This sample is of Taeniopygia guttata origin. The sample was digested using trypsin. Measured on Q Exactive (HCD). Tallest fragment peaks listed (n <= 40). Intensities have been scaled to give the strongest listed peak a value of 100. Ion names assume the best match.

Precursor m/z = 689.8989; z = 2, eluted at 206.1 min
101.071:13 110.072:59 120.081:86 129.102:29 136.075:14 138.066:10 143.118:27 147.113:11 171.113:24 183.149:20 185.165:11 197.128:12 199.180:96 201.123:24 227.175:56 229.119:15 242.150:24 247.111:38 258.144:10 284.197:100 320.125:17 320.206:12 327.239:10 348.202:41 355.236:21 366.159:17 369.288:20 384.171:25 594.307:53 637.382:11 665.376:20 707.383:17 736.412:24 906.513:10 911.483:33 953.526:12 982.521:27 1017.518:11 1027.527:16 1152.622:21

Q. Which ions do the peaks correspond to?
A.
- immonium H, 110.072
- immonium F, 120.081
- int LG-CO, 143.118
- int LG, 171.113
- a(2), 199.180
- b(2), 227.175
- int GLA, 242.150
- y(2), 247.111
- b(3), 284.197
- int PLH, 348.202
- int LGLA, 355.236
- y(3)-H2O, 366.159
- y(3), 384.171
- y(5), 594.307
- y(6), 707.383
- y(8), 911.483
- y(9), 982.521
- y(11), 1152.622

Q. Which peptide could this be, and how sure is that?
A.
- LLGLAGFLPLHPM (99%)

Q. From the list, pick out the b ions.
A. b2 and b3.

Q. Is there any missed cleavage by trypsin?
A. No, none.